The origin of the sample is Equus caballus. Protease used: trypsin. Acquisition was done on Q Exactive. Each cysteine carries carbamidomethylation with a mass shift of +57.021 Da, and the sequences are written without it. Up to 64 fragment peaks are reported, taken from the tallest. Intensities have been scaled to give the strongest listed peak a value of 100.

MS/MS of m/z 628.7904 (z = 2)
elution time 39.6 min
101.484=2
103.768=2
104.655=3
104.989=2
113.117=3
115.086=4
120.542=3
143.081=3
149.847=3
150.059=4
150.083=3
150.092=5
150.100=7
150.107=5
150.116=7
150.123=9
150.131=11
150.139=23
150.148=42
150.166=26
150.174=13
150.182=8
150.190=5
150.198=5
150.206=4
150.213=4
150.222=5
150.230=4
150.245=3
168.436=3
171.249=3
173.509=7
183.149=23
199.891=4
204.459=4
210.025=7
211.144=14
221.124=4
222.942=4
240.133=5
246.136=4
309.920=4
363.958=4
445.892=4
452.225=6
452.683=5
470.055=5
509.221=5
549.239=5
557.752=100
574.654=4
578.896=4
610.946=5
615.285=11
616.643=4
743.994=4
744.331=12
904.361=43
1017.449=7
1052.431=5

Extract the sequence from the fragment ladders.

For precursor m/z 628.7904 and charge 2+: neutral mass 1255.566 Da.

y ions, from the C-terminus, starting at water plus a proton (19.018):
y ion 452.225: +433.207 = a stretch that the mass alone does not identify
y ion 615.285: +163.060 = Y
y ion 744.331: +129.046 = E
y ion 904.361: +160.030 = C(+57.02)
y ion 1017.449: +113.088 = L/I
MH+ - last y ion: 239.12 = a stretch that the mass alone does not identify

b ladder, read from the N-terminal end, beginning with a proton (1.007):
b2 143.081: +142.074 = maybe A + A
b3 240.133: +97.052 = P

What the steps support is (142.074 Da)PLCEY(433.207 Da); they leave the rest open. L is written for L/I.

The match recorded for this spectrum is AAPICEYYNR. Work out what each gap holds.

- AA: calculated 142.074, observed 142.074
- YNR: calculated 433.207, observed 433.207
The peptide's calculated mass is 1255.566 Da.

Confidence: firm, 99%
Peak annotations:
452.225 → y3
615.285 → y4
744.331 → y5
904.361 → y6
452.683 → y6++
1017.449 → y7
509.221 → y7++
557.752 → y8++
143.081 → b2
240.133 → b3
549.239 → y8-NH3++
115.086 → a2